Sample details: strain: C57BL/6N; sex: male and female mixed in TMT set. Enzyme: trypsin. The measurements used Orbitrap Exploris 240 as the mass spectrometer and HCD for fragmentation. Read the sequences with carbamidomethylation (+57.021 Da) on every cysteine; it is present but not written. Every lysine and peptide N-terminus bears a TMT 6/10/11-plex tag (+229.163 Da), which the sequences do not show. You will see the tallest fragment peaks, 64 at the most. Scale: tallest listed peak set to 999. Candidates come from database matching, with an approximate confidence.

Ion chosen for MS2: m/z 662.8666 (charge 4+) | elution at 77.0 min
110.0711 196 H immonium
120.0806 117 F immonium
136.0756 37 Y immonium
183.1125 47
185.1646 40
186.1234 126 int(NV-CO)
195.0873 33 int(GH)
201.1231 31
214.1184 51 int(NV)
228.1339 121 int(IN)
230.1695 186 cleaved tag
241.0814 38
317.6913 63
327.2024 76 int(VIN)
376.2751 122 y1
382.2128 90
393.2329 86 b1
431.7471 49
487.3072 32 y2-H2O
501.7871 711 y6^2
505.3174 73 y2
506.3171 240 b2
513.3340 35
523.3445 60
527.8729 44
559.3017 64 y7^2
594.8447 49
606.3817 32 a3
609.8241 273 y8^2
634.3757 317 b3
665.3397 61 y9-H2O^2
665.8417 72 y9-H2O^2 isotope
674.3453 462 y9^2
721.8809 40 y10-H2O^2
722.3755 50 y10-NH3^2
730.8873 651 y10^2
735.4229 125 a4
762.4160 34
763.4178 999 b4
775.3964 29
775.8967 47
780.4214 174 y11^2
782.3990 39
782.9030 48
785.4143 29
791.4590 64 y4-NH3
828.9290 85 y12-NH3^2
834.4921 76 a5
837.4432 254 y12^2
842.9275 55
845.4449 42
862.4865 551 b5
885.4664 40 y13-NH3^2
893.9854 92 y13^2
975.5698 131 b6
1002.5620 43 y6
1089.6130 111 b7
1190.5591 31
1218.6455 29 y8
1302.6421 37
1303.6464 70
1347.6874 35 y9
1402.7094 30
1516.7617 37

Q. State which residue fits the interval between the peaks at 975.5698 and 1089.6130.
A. The gap amounts to 114.0432; the matching residue is asparagine (N) at residue mass 114.0429.

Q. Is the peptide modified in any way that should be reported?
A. No, there is none to report.

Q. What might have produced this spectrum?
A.
1) YLQEVINVLETDGHFREK | 99%

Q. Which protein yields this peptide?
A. Nucleobindin-1 (Nucb1, Q02819), residues 53 to 70.

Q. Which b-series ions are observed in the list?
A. b1, b2, b3, b4, b5, b6 and b7.

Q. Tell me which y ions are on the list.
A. y1, y2, y6, y7, y8, y9, y10, y11, y12 and y13.